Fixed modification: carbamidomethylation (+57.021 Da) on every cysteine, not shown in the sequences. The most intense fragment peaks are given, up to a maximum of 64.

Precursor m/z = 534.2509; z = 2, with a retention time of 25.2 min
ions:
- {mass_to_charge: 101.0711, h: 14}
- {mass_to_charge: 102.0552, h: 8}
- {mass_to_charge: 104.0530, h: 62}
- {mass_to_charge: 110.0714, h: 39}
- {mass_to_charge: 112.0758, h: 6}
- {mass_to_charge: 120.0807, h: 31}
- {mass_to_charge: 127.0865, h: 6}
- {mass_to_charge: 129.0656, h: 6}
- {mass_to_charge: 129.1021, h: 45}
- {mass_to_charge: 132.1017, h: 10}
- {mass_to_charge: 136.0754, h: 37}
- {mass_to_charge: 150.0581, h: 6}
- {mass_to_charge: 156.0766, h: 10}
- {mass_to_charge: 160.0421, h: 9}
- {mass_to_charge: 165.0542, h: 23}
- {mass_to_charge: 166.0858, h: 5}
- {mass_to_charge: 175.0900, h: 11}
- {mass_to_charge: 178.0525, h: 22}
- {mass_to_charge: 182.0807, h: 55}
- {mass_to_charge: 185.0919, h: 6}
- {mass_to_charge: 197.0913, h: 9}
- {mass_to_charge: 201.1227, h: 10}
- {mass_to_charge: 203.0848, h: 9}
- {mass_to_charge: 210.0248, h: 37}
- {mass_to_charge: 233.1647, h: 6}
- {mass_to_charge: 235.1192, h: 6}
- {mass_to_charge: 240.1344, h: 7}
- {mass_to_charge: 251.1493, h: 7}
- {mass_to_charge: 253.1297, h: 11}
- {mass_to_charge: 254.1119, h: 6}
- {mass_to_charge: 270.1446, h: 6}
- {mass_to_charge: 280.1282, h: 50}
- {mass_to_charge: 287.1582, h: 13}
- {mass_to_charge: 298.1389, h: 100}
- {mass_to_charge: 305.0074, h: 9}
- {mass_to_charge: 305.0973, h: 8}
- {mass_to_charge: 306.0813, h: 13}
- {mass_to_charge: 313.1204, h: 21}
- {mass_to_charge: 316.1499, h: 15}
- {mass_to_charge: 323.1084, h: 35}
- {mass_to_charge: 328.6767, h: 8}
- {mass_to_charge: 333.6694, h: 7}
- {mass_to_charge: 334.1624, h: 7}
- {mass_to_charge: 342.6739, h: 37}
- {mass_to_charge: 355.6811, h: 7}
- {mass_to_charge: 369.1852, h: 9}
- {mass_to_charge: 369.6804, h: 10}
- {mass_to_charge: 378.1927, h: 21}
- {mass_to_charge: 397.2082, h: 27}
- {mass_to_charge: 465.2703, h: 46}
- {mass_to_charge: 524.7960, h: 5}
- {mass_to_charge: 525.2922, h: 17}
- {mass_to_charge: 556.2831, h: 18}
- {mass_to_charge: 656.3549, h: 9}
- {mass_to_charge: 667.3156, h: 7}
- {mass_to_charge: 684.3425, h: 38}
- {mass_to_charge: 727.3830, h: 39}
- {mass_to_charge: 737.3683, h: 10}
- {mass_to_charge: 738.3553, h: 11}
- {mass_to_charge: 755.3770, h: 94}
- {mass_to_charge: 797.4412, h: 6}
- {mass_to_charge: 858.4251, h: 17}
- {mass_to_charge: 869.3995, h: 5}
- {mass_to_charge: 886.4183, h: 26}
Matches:
1) QREAAQAMY (98%)
Mods: none
Chemical formula: C44H70N14O15S
Precursor mass error: +0.6 ppm
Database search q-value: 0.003
Protein: NADH dehydrogenase [ubiquinone] 1 alpha subcomplex assembly factor 3 (NDUFAF3, Q9BU61)
Organism: Homo sapiens
Observed mass: 1066.487 Da
Stretches of unproven order: Q1-A5
Peak identities: b7 (755.3770); immonium M (104.0530); y1 (182.0807); a7 (727.3830); b6 (684.3425); immonium Y (136.0754); b6++ (342.6739); b8 (886.4183); b7++ (378.1927); y2 (313.1204); b5 (556.2831); a8 (858.4251); a1 (101.0711); b7-NH3 (738.3553); b7-H2O (737.3683); b7-NH3++ (369.6804); b7-H2O++ (369.1852); immonium E (102.0552); b6-NH3 (667.3156); b6-NH3++ (334.1624); b6-H2O++ (333.6694); b8-NH3 (869.3995)

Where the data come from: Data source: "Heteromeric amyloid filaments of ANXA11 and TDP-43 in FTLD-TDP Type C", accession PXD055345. Taxon: Homo sapiens. Sample conditions: material: prefrontal cortex, sarkosyl-insoluble filament extract; clinical group: FTLD-TDP type C; extract: sarkosyl-insoluble, chymotrypsin digest; fraction: 1. Digest: chymotrypsin. Precursors were fragmented using HCD; instrument: Q Exactive Plus.